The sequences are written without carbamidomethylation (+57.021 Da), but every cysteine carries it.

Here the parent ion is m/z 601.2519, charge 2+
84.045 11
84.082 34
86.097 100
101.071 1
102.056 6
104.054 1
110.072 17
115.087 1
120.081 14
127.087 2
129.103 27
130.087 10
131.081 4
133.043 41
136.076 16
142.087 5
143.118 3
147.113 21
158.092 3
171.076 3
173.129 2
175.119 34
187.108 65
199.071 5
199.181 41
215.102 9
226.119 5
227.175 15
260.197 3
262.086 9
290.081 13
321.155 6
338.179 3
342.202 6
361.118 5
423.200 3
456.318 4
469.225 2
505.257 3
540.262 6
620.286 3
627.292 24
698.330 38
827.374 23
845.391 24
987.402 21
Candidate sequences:
  DVCEASAMYR (prob. 0.99)
Modifications: only the fixed ones; Monoisotopic mass: 1200.4903 Da; Intensity explained: 45%; Bonds covered: 8 of 9; Residues whose order the peaks leave open: D1-V2
Labelled peaks:
E-H2O immonium: 84.045
E immonium: 102.056
M immonium: 104.054
C(cam) immonium: 133.043
Y immonium: 136.076
y1-NH3: 158.092
y1: 175.119
a2: 187.108
b2: 215.102
y2-NH3: 321.155
y2: 338.179
internal CEA: 361.118
y3: 469.225
y4: 540.262
y5: 627.292
y6: 698.330
y7: 827.374
y8: 987.402

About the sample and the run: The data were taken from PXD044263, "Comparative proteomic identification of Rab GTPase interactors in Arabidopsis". Organism of origin: Arabidopsis thaliana. Digestion: trypsin. Instrument for these spectra: Q Exactive.